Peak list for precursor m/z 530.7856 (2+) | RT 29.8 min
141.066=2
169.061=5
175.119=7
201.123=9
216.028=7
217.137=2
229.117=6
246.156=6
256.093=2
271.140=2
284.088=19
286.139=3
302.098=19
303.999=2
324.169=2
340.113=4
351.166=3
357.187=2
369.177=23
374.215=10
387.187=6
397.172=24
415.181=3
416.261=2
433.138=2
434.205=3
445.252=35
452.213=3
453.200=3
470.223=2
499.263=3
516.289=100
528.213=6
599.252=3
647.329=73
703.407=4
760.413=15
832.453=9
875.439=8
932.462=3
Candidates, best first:
* VEESTVLQR [90%]
Modifications: none | Elemental formula: C44H77N13O17 | Calculated monoisotopic mass: 1059.5560 Da | Precursor error: +0.6 ppm | Matched intensity: 8% | Bond coverage: 4 of 8 | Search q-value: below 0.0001 | Observed mass: 1059.557 Da | Order not shown by the fragments: V1-E2, S4-V6, L7-Q8
Peak assignments:
  175.12 y1
  416.26 y3
  703.41 y6
  832.45 y7
  229.12 b2
  201.12 a2

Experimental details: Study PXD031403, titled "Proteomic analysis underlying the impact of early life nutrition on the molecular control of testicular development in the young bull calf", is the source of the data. Taxon: Bos taurus. Cleaved with trypsin. Acquisition: HCD on Q Exactive.